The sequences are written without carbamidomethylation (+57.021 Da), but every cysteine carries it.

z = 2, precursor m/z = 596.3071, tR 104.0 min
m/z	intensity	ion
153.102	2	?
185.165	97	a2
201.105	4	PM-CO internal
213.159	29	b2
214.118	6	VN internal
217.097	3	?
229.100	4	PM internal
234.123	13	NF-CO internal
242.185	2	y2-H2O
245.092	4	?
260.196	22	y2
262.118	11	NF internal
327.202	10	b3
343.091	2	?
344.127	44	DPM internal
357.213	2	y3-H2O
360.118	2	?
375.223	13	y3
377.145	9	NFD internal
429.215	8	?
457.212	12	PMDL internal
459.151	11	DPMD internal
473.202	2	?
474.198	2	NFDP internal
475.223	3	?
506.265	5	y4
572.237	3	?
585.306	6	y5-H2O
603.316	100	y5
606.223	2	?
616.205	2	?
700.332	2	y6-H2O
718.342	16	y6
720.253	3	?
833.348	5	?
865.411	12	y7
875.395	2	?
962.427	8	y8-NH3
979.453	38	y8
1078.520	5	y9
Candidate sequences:
* LVNFDPMDLK	very strong, 99%
Modified residues: none
Formula: C54H86N12O16S
Calculated mass: 1190.6005 Da
Bonds covered: 8 of 9
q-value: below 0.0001
Protein match: Peptide/opine/nickel uptake family ABC transporter, periplasmic substrate-binding protein (SPO1543, Q5LT71)
Residues: 68-77
Neutral mass: 1190.600 Da

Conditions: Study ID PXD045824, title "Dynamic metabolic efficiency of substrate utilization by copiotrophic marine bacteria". Species listed for the study: Alteromonas macleodii and Ruegeria pomeroyi DSS-3. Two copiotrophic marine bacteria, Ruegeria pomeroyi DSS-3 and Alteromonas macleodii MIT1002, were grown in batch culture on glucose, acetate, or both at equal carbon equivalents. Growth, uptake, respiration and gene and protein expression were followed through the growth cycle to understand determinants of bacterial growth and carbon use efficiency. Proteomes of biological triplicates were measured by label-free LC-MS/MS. Proteolytic enzyme: trypsin. MS used: Orbitrap Fusion.